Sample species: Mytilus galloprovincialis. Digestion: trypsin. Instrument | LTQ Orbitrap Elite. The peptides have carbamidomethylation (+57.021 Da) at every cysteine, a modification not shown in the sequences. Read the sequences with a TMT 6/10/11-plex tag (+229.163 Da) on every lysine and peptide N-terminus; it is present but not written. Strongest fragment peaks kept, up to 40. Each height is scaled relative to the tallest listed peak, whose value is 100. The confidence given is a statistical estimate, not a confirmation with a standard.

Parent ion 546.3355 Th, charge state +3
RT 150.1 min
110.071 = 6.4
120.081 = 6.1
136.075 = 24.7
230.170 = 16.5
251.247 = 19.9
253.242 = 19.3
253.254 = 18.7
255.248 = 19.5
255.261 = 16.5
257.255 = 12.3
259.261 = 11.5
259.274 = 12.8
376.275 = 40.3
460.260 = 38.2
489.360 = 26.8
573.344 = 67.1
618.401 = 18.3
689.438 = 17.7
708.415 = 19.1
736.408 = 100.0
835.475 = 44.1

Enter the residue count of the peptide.
10 amino acid residues.

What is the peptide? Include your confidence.
TELYVIAEIK (very high, 99%)

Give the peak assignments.
y1 at 376.275; y2 at 489.360; y3 at 618.401; y4 at 689.438; b2 at 460.260; b3 at 573.344; b4 at 736.408; b5 at 835.475; a4 at 708.415; imm(Y) at 136.075; cleaved tag at 230.170

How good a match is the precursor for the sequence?
Against the calculated m/z of 546.3357, the error is -0.4 ppm.